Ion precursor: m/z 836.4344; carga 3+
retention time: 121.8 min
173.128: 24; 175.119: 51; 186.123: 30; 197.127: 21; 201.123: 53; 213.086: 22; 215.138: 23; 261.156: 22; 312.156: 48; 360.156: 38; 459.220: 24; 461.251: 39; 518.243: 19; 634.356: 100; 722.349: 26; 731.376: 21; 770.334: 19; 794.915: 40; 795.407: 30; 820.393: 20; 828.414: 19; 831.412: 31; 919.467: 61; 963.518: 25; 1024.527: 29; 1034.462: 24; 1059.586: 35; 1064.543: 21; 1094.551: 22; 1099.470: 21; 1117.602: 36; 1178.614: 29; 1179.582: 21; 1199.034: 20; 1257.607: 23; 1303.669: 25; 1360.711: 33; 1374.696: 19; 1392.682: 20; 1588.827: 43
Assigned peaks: y5 (634.356), y8 +DTI (963.518), y9 +T (1064.543), y10 +N (1178.614), y12 +DV (1392.682), y14 +PV (1588.827), y14 2+ (794.915), b2 +GK (186.123), b4 +QF (461.251), b7 +PDF (820.393), b8 +V (919.467), y12-H2O (1374.696), internal-PVD (312.156), internal-FPD (360.156), internal-PDFV (459.220)
Proposed peptide: GKQFPDFVPVDVNTDTIPFKDK
Confidence: good, 90%
Formula: C116H175N27O35; Monoisotopic mass: 2506.2744 Da; Precursor mass error: +2.8 ppm; Intensity explained: 45%; Bond coverage: 9 of 21; Observed mass: 2506.281 Da

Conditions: Species listed for the study: Homo sapiens and Mus musculus. Enzyme: trypsin. Instrument used: Q Exactive.